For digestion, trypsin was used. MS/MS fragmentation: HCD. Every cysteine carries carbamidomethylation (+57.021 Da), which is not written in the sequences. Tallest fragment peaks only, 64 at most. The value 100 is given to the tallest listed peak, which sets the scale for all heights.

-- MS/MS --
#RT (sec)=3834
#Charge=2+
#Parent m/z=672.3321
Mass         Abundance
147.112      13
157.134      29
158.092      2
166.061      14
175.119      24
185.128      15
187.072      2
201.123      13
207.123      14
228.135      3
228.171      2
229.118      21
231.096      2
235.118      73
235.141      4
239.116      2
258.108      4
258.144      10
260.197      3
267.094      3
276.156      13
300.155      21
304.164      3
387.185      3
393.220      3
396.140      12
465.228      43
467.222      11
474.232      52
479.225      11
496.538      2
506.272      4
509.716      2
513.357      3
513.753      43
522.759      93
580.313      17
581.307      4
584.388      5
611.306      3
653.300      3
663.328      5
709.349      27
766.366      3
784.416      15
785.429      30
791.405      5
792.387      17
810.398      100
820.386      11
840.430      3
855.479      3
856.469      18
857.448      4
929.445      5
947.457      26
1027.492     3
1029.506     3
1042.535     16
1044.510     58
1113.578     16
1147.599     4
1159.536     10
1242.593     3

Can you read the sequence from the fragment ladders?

The precursor appears at m/z 672.3321 with charge 2+; its neutral mass is 1342.650 Da.

y ions: C-terminus first, starting mass water plus a proton (19.018):
y1 175.119: +156.101 = R
y2 304.164: +129.045 = E
y3 467.222: +163.058 = Y
y4 580.313: +113.091 = L/I
y5 709.349: +129.036 = E
y6 810.398: +101.049 = T
y7 947.457: +137.059 = H
y8 1044.510: +97.053 = P
y9 1159.536: +115.026 = D
What remains between the final y ion and the whole peptide (MH+)? 184.12 = a mass that would fit A + L/I

Stepping through the b ions from the N-terminus, beginning from a proton (1.007):
b2 185.128: +184.121 = a mass that would fit A + L/I
b3 300.155: +115.027 = D

Combined: (184.121 Da)DPHTELYER. These steps give only the mass of each gap. Any L could be I.

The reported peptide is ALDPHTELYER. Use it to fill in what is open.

184.121 = AL (calculated 184.121)
Calculated mass 1342.652 Da; observed 1342.650 Da.

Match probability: 99%
Fragment ions: a2 157.13; y1-NH3 158.09; y1 175.12; b2 185.13; int. LD-CO 201.12; int. PH-CO 207.12; int. LD 229.12; int. TE 231.10; int. PH 235.12; int. HT 239.12; b3 300.16; y2 304.16; y7-H2O++ 465.23; y3 467.22; y7++ 474.23; y8-H2O++ 513.75; y8++ 522.76; y4 580.31; prec-H2O++ 663.33; y5 709.35; y6-H2O 792.39; y6 810.40; y7-H2O 929.45; y7 947.46; y8-NH3 1027.49; y8 1044.51; y9 1159.54